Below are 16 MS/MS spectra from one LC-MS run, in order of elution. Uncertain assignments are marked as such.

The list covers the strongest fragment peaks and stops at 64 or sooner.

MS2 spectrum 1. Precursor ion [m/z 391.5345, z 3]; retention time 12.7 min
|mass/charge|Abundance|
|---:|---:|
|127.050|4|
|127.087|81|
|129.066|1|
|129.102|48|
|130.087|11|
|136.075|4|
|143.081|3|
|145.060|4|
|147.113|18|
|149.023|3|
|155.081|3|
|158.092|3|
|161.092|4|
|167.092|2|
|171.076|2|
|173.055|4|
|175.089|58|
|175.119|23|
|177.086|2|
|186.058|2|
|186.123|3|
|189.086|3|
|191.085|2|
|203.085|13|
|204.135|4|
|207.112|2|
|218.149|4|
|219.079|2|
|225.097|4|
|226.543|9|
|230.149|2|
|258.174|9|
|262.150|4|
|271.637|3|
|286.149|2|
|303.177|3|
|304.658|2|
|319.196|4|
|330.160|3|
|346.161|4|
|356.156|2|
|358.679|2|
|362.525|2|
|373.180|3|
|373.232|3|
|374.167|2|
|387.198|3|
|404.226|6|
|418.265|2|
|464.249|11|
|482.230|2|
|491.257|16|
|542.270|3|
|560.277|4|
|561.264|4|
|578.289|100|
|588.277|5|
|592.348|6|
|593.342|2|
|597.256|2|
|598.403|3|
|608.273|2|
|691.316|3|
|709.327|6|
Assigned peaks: y1 at 147.113, y2 at 218.149, y3 at 319.196, y4 at 418.265, y10+++ at 362.525, b2 at 225.097, b4 at 482.230, y1-H2O at 129.102, y1-NH3 at 130.087
Call: SHKEGDTVTAK (0.85); alternatively none of these (0.15)
Mass error: -1.4 ppm

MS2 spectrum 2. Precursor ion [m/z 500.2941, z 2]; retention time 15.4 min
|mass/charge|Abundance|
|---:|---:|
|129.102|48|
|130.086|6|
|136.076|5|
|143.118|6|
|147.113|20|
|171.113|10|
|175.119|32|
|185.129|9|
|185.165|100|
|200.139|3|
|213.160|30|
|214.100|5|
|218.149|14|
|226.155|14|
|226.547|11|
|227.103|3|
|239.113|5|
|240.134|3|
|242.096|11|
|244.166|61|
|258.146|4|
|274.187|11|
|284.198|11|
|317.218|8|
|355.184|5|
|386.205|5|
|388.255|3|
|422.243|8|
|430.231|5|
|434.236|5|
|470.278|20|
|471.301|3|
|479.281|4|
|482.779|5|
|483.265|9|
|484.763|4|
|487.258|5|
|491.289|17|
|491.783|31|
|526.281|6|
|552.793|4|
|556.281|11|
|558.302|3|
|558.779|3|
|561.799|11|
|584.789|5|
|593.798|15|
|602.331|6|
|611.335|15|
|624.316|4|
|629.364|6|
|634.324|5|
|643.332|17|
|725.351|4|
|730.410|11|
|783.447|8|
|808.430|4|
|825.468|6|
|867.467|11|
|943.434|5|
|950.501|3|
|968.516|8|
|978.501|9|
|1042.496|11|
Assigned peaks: none
Call: unknown
Some peaks fit a peptide that may have been co-isolated: VIVAM(+15.99)THTAKGEPK (3+), giving y1 at 147.113, b2 at 213.160, y2 at 244.166, y4 at 430.231, y6 at 629.364, y7 at 730.410, y8 at 867.467, y9 at 968.516

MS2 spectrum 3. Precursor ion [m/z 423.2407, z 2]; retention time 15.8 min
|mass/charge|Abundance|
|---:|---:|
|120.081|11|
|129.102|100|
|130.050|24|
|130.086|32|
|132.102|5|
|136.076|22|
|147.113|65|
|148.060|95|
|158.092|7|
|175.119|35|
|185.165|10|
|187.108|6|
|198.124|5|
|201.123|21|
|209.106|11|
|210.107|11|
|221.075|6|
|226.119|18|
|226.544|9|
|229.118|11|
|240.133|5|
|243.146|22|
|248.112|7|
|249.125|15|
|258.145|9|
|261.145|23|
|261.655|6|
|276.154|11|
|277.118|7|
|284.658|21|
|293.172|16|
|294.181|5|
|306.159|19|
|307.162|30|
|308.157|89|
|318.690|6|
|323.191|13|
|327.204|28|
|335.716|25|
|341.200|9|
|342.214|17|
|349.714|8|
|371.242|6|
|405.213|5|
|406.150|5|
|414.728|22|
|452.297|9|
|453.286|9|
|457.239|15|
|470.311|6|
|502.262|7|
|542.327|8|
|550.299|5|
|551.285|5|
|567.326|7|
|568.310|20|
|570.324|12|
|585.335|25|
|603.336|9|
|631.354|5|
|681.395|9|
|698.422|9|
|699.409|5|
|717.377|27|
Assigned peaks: y1 at 147.113, y2 at 276.154, y5 at 603.336, b2 at 243.146, b3 at 342.214, b4 at 457.239, b5 at 570.324, y1-H2O at 129.102, y1-NH3 at 130.086, y2-H2O at 258.145, b2-NH3 at 226.119, a5 at 542.327, parent-NH3++ at 414.728
Call: NKVDLEK (0.85); alternatively none of these (0.15)
Mass error: +1.7 ppm

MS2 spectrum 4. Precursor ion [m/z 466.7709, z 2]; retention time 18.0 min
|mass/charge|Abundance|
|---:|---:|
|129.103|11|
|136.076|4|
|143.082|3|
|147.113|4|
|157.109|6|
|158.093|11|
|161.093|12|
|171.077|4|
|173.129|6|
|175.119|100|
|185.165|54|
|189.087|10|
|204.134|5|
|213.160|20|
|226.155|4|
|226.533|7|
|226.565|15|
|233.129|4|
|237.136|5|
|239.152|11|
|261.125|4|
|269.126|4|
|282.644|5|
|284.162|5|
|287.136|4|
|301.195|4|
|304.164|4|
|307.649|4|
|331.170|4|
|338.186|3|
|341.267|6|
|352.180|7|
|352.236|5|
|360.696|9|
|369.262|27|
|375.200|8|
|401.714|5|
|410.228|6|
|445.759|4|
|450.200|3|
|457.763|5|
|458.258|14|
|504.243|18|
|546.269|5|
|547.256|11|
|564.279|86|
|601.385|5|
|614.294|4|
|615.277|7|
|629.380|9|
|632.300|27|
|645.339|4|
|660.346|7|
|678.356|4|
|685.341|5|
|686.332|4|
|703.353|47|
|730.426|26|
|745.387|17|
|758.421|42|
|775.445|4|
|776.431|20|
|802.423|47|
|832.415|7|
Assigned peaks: y1 at 175.119, y2 at 304.164, y4 at 564.279, y4++ at 282.644, y5++ at 360.696, y6++ at 410.228, b2 at 213.160, b3 at 369.262, b5 at 629.380, b6 at 758.421, y1-H2O at 157.109, y1-NH3 at 158.093, y2-NH3 at 287.136, y3-NH3 at 450.200, y4-H2O at 546.269, y4-NH3 at 547.256, y5-NH3 at 703.353, y5-NH3++ at 352.180, y6-NH3 at 802.423, y6-NH3++ at 401.714, b3-NH3 at 352.236, a2 at 185.165, a3 at 341.267, a5 at 601.385, a6 at 730.426, parent-H2O++ at 457.763, parent-NH3++ at 458.258, internal PY-CO at 233.129, internal PY at 261.125, Imm-Y at 136.076
Call: IVRPYER (0.80); alternatively none of these (0.20)
Further peaks fit a co-eluting peptide: TSLQEAER (2+), giving b2 at 189.087, y3 at 375.200, y4 at 504.243, y5 at 632.300, y6 at 745.387, y7 at 832.415

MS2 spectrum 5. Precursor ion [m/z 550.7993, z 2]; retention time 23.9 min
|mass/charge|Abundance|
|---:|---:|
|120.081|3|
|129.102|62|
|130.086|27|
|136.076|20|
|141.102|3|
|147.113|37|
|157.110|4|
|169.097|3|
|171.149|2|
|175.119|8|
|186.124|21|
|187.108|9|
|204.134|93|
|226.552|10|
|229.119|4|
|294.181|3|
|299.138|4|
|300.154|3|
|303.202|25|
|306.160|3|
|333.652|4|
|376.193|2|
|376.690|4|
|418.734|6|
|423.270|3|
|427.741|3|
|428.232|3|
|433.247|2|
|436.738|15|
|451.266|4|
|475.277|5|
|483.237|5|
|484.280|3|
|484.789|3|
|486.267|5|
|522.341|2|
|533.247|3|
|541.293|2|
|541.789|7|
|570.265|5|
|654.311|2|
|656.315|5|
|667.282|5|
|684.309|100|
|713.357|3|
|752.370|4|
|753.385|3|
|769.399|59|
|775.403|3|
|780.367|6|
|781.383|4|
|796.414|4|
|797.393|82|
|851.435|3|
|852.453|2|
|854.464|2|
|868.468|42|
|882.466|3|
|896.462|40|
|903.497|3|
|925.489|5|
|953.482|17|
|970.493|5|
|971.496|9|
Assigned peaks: none
Call: no confident match
Some peaks fit a peptide that may have been co-isolated: RYYSNIVGK (2+), giving y1 at 147.113, y2 at 204.134, y3 at 303.202, b3 at 483.237, b4 at 570.265, b5 at 684.309, b6 at 797.393, b7 at 896.462, b8 at 953.482

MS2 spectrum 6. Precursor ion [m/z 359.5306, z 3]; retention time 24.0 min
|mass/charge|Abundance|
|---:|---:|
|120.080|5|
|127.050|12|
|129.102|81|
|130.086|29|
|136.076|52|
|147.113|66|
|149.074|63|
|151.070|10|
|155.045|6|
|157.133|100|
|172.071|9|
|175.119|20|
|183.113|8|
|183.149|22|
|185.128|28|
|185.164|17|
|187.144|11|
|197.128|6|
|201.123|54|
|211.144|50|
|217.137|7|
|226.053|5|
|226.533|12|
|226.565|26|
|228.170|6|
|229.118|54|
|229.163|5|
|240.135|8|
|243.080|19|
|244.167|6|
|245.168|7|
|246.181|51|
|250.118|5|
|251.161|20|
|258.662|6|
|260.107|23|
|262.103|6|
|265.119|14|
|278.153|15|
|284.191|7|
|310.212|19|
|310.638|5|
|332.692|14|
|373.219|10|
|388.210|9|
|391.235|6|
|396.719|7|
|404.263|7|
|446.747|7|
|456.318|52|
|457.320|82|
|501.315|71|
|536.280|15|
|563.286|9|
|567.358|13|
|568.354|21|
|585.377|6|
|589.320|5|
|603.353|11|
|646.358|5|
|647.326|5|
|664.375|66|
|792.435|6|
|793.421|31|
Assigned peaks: y1 at 147.113, y2 at 278.153, y3 at 391.235, y5 at 563.286, y7 at 792.435, y7++ at 396.719, b2 at 172.071, y1-H2O at 129.102, y1-NH3 at 130.086, y7-NH3++ at 388.210, b2-NH3 at 155.045
Call: GNIKTGDLMK (0.90)
Mass error: +0.4 ppm

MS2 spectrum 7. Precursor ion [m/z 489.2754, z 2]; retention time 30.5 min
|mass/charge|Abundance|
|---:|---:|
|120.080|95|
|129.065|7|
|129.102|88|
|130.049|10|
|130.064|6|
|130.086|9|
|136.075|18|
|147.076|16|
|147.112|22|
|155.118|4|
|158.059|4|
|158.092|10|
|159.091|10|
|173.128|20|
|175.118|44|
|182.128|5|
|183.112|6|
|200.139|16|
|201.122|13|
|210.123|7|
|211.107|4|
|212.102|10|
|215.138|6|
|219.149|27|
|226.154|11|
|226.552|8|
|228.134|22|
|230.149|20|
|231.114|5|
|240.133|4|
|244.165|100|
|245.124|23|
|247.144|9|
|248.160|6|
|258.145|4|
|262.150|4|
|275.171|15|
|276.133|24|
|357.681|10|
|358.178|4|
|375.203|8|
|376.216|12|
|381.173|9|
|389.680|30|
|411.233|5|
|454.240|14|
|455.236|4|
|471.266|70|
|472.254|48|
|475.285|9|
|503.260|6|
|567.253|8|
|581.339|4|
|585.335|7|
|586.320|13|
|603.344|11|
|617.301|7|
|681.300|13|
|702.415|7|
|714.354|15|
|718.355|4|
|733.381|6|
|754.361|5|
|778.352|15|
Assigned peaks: none
Call: unassigned

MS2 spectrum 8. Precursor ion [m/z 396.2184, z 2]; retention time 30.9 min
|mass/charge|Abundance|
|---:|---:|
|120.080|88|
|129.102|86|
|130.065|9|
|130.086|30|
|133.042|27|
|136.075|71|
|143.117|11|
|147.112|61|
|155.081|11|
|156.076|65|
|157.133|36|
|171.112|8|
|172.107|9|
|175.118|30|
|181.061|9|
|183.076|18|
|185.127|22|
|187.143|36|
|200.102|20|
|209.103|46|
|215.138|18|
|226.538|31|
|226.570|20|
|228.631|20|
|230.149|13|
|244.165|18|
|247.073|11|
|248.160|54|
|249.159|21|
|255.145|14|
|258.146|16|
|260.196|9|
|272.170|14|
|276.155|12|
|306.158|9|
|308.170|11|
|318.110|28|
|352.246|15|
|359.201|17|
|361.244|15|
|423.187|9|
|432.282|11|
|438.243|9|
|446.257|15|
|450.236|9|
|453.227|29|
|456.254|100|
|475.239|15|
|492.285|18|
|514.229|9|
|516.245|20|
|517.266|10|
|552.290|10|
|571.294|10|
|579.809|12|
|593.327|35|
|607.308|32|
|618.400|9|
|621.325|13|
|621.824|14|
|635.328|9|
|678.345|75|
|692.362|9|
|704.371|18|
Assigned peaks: y1 at 147.112, y2 at 260.196, y3 at 361.244, y4 at 432.282, y1-H2O at 129.102, y1-NH3 at 130.086, b5-H2O at 514.229
Call: MIDATIK (0.75); alternatively none of these (0.25)

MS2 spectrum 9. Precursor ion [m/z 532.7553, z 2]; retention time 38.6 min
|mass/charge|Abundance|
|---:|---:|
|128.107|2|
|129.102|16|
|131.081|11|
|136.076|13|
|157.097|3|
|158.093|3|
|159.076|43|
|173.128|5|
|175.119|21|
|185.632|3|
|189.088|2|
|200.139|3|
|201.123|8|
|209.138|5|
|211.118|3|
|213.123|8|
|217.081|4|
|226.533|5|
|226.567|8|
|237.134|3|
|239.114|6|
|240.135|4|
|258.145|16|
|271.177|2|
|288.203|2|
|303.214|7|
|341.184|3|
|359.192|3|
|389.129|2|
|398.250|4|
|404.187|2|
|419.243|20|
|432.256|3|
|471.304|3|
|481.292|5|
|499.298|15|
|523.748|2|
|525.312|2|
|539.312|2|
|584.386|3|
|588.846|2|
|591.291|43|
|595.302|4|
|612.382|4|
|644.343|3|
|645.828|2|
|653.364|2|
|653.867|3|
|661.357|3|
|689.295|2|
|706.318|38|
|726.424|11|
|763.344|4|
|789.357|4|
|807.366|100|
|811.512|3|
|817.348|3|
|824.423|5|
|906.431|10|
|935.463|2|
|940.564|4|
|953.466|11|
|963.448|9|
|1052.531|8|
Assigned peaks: none
Call: unassigned

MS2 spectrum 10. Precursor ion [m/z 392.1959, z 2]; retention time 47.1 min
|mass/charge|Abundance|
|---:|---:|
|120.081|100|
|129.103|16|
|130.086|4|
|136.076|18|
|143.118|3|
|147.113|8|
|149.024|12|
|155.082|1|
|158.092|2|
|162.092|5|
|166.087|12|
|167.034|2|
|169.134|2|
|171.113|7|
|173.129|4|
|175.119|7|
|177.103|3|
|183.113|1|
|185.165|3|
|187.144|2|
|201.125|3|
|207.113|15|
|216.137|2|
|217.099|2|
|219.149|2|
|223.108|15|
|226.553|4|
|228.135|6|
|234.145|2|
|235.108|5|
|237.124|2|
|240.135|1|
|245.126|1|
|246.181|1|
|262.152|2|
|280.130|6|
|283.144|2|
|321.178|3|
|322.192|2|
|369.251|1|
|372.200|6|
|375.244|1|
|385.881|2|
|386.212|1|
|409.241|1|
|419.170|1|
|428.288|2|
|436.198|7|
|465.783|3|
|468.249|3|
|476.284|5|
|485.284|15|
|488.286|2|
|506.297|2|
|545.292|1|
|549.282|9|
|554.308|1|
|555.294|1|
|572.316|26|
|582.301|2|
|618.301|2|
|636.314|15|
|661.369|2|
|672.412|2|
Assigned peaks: y1 at 147.113, y2 at 234.145, y3 at 321.178, b2 at 235.108, y1-H2O at 129.103, y1-NH3 at 130.086, y2-H2O at 216.137, b2-H2O at 217.099, a2 at 207.113, Imm-Y at 136.076
Call: YAIDSSK (0.85); alternatively none of these (0.15)
Mass error: -4.8 ppm

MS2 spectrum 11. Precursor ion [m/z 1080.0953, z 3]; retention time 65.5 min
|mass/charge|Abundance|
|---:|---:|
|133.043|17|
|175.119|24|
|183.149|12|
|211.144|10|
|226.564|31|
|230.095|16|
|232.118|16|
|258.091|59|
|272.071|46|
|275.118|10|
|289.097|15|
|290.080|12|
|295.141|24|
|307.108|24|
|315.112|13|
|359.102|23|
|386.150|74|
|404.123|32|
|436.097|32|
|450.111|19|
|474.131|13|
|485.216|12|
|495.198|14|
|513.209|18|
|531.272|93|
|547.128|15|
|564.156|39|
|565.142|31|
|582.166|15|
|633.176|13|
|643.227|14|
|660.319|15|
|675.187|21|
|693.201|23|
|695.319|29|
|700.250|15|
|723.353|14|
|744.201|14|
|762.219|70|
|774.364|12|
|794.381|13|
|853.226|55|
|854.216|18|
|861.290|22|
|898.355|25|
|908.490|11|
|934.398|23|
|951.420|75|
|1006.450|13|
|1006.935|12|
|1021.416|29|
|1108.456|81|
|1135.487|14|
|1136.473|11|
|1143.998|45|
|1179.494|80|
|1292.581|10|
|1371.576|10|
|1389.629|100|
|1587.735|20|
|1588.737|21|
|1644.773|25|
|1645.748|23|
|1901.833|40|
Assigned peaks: none
Call: no confident match

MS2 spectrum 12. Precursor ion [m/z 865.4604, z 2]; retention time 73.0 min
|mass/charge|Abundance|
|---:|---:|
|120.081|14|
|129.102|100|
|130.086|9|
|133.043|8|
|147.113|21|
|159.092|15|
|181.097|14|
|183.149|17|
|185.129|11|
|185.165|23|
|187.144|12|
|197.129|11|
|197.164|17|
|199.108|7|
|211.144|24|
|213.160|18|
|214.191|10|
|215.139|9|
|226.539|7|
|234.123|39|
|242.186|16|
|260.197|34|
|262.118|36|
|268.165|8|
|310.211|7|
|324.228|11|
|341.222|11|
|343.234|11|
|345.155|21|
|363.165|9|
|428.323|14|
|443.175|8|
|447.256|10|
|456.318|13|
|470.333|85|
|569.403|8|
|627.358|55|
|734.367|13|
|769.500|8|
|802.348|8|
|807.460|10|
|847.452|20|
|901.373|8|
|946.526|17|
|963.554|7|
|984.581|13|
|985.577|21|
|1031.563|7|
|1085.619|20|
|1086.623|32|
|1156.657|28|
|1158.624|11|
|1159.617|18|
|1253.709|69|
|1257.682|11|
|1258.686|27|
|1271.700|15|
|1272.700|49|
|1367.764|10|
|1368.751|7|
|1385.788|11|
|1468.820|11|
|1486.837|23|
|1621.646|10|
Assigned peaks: none
Call: unidentified

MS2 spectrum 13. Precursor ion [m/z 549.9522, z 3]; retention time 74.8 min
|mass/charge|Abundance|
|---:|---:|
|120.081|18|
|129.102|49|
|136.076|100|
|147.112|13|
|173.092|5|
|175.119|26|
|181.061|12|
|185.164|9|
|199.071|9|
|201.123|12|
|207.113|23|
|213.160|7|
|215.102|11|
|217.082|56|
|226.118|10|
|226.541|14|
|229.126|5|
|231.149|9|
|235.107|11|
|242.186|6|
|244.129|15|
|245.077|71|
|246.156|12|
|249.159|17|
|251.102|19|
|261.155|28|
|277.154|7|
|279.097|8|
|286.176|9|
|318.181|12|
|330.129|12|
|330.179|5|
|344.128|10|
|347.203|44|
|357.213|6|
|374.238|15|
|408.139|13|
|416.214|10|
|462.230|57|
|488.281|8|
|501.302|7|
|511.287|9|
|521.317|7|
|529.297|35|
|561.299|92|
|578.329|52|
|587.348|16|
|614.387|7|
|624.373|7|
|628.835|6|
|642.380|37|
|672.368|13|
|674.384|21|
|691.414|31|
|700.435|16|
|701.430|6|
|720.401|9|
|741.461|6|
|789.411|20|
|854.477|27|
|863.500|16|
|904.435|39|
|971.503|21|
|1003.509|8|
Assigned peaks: y1 at 175.119, y6 at 672.368, y11++ at 628.835, b2 at 279.097, y4-NH3++ at 229.126, a2 at 251.102, Imm-Y at 136.076
Call: DYLPMDIKPTDALR (0.50); alternatively none of these (0.50)
Further peaks fit a co-eluting peptide: DEYLGFLNK (2+), giving y1 at 147.112, b2 at 245.077, y2 at 261.155, y3 at 374.238, b3 at 408.139, y5 at 578.329, y6 at 691.414, y7 at 854.477

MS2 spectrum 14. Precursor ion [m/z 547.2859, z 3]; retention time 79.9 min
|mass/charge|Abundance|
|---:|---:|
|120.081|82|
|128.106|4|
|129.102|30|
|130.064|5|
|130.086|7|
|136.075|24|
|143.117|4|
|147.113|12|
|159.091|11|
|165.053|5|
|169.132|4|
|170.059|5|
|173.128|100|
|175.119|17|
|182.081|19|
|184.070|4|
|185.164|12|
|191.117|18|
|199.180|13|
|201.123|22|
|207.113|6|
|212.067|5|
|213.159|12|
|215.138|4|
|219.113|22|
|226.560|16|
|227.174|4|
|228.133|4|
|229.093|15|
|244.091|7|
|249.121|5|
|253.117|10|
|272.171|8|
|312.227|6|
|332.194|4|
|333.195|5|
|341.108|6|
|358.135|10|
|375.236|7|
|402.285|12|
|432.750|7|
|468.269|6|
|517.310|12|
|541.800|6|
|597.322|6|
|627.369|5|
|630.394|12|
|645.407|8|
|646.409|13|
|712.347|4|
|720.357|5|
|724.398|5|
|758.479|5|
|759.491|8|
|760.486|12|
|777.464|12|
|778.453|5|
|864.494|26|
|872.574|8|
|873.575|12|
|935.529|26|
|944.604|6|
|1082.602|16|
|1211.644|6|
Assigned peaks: none
Call: none found

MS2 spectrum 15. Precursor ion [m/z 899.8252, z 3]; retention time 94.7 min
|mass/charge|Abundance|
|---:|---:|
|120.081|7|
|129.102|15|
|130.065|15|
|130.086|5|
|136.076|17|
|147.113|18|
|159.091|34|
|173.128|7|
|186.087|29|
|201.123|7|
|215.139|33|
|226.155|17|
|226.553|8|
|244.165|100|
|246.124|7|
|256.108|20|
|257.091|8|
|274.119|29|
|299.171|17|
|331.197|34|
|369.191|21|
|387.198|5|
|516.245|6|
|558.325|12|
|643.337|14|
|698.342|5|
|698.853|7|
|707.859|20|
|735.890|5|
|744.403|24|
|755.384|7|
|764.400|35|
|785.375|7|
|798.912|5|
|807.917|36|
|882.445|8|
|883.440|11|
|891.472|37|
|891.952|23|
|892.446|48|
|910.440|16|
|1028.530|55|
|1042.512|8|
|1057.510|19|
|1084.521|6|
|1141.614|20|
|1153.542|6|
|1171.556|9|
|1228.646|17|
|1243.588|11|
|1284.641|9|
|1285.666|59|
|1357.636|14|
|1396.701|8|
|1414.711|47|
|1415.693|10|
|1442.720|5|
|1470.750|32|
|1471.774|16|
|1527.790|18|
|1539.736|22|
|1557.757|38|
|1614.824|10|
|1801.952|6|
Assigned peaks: y1 at 147.113, y16 at 1801.952, b2 at 186.087, b3 at 299.171, y1-H2O at 129.102, y1-NH3 at 130.086, Imm-F at 120.081, Imm-Y at 136.076
Call: ANIIGITVNPFSPTGYVLNSHEIIK (0.60); alternatively none of these (0.40)

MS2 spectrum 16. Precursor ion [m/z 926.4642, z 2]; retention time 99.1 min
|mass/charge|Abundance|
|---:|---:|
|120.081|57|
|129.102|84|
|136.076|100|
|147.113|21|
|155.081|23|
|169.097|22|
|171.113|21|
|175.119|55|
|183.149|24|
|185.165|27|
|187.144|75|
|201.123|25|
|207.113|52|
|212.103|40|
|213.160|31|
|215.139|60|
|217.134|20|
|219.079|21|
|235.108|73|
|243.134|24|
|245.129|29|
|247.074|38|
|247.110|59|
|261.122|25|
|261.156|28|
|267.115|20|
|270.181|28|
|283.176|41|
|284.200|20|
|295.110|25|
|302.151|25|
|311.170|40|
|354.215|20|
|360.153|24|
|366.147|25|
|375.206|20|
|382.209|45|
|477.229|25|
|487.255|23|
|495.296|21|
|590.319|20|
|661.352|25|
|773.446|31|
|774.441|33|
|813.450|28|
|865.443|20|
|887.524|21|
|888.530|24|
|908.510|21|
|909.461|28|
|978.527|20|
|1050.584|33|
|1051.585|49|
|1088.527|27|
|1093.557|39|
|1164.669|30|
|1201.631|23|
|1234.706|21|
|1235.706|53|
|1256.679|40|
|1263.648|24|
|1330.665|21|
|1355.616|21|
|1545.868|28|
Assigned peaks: y1 at 147.113, b8 at 813.450, y1-H2O at 129.102, a2 at 201.123, Imm-F at 120.081
Call: DISIGDLVTLDTEGFEK (0.35); alternatively none of these (0.65)

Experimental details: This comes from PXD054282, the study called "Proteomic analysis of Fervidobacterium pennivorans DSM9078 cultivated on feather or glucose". Sample species: Fervidobacterium pennivorans DSM 9078. Sample details: strain: DSM 9078; genome: CP003260. Proteins were cut into peptides with trypsin. Mass spectrometer: Orbitrap Exploris 480.